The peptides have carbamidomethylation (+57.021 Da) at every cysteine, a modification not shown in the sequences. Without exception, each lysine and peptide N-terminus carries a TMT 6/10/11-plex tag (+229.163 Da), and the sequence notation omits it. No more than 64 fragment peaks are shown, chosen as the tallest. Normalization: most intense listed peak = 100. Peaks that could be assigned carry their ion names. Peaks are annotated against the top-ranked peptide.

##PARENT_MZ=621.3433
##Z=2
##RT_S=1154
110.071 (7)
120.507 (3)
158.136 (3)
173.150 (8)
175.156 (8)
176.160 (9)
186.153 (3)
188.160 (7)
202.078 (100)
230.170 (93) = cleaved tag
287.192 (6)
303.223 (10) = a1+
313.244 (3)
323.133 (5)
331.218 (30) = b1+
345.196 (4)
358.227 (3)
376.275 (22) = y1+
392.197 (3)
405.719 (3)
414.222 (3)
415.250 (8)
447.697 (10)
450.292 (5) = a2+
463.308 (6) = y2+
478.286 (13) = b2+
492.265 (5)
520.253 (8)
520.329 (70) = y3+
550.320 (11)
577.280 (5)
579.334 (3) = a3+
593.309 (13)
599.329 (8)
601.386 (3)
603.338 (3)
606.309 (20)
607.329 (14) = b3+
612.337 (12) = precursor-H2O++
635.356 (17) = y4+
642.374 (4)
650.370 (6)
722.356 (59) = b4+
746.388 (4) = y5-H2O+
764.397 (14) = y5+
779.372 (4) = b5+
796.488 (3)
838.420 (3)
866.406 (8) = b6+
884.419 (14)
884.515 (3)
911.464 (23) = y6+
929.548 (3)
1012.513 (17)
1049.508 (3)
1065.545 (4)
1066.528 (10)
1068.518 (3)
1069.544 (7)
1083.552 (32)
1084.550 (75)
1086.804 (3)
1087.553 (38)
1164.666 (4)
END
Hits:
- TFEDGSK	99%
Calculated monoisotopic mass: 1240.6705 Da
Precursor mass error: +1.2 ppm
Explained intensity: 45%
Backbone bonds with an ion: 6 of 6
Termini: one end was not made by the enzyme

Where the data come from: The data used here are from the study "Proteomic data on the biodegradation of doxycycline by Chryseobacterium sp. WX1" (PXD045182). The biological source of the sample is Chryseobacterium sp. P567. Sample details: strain: WX1; material: cells; time: 24 h; medium: doxycycline degradation medium. The proteins underwent trypsin digestion. The instrument in this experiment was Orbitrap Exploris 480; ions were fragmented by HCD.